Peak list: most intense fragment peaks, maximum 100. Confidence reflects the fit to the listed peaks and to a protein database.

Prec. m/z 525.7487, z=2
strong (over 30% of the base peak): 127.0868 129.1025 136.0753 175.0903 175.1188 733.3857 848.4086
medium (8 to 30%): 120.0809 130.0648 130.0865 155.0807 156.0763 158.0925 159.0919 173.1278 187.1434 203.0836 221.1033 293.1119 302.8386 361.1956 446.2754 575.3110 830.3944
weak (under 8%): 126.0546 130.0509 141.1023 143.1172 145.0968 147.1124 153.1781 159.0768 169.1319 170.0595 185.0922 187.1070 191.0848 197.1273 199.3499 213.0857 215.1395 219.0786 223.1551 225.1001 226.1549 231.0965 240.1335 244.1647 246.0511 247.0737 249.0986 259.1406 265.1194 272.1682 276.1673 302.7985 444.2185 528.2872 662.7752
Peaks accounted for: 158.0925: y1-NH3 | 175.0903: a2 | 175.1188: y1 | 203.0836: b2 | 259.1406: y2-NH3 | 276.1673: y2 | 446.2754: y4 | 575.3110: y5 | 733.3857: y7 | 830.3944: y8-H2O | 848.4086: y8
Possible identities:
  AMDGTEGLTR, probability 99%
Formula: C41H71N13O17S
Calculated monoisotopic mass: 1049.4812 Da
Mass error: +1.6 ppm
Cleavages seen: 6 of 9
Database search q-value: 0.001
Measured neutral mass: 1049.483 Da

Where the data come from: Recorded for this sample: material: conidial surface peptides (trypsin shaving); medium: potato dextrose agar. Proteins were subjected to digestion with trypsin. The instrument was Q Exactive HF.